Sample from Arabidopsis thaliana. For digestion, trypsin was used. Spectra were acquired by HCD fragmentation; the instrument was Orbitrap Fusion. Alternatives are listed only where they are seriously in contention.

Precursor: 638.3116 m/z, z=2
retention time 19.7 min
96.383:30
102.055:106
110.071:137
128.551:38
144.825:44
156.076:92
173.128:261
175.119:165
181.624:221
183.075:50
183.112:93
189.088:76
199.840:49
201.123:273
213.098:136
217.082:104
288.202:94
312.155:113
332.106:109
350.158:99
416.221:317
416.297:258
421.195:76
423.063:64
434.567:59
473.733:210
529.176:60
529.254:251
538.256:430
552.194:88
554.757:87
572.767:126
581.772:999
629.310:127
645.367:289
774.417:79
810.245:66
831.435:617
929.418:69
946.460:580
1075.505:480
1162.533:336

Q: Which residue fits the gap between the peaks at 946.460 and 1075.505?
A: Peak-to-peak difference 129.045; matches glutamate (E), residue mass 129.043.

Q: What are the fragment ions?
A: 175.119 (y1), 288.202 (y2), 416.297 (y3), 645.367 (y5), 774.417 (y6), 831.435 (y7), 416.221 (y7 2+), 946.460 (y8), 473.733 (y8 2+), 1075.505 (y9), 538.256 (y9 2+), 1162.533 (y10), 581.772 (y10 2+), 201.123 (b2), 529.254 (y9-H2O 2+), 572.767 (y10-H2O 2+), 183.112 (b2-H2O), 312.155 (b3-H2O), 173.128 (a2), 629.310 (prec-H2O 2+), 189.088 (int(SE-CO)), 217.082 (int(SE)), 332.106 (int(SED)), 102.055 (immonium E)

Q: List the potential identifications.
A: {"LSEDGENDKLR": "99%"}

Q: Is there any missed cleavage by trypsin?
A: Missed sites: 1, after K9.